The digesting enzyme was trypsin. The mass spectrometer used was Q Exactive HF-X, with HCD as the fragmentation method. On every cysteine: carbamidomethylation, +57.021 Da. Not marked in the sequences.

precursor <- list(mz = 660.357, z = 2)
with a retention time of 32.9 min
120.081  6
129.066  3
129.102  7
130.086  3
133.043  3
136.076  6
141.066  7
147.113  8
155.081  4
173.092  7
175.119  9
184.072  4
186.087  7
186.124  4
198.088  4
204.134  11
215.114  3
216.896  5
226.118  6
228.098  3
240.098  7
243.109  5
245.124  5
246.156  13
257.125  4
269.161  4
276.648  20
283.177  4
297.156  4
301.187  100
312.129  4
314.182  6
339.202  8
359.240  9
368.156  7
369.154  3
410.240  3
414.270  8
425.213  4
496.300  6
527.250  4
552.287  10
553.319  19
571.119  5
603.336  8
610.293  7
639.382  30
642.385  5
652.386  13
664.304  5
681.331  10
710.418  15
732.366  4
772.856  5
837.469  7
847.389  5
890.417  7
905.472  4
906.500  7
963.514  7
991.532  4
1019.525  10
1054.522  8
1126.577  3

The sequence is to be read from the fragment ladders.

From precursor m/z 660.357 and charge 2+, the neutral mass comes to 1318.699 Da.

From the C-terminus, the y series, with water plus one proton (19.018) as its origin:
y1 147.113: +128.095 = K
y2 204.134: +57.021 = G
y3 301.187: +97.053 = P
y4 414.270: +113.083 = L/I
y6 639.382: +225.112 = a mass that would fit P + Q
y7 710.418: +71.036 = A
Mass difference, last y ion to MH+: 609.29 = an open gap

With a proton (1.007) as the starting point, the b ladder from the N-terminus reads:
b? 240.098: +239.091 = an open gap
b? 368.156: +128.058 = Q
b? 610.293: +242.137 = a mass that would fit E + L/I, or K + N
b? 681.331: +71.038 = A
b? 1019.525: +338.194 = an open gap
Between the last b ion and the whole peptide (MH+ - H2O): 282.17 = an open gap

From these steps alone: (239.091 Da)Q(242.137 Da)A(225.112 Da)LPGK. Each L may be isoleucine.

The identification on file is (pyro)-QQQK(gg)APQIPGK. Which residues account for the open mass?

239.091 Da is (pyro)-QQ, whose residues add up to 239.091.
242.137 Da is K(gg), whose residues add up to 242.138.
225.112 Da is PQ, whose residues add up to 225.111.
Peptide mass: 1318.699 Da (calculated).

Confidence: 0.99
Matched peaks: 301.187 -> y3+, 639.382 -> y6+, 710.418 -> y7+, 204.134 -> y2+, 681.331 -> b5+, 1019.525 -> b8+, 414.270 -> y4+, 147.113 -> y1+, 339.202 -> int(PQI), 368.156 -> b3+, 129.102 -> y1-H2O+, 610.293 -> b4+, 240.098 -> b2+, 314.182 -> int(K(gg)A), 226.118 -> int(PQ), 664.304 -> b5-NH3+, 155.081 -> int(PG), 991.532 -> a8+, 186.124 -> y2-H2O+, 257.125 -> int(QQ), 297.156 -> int(APQ), 283.177 -> y3-H2O+, 410.240 -> int(APQI), 130.086 -> y1-NH3+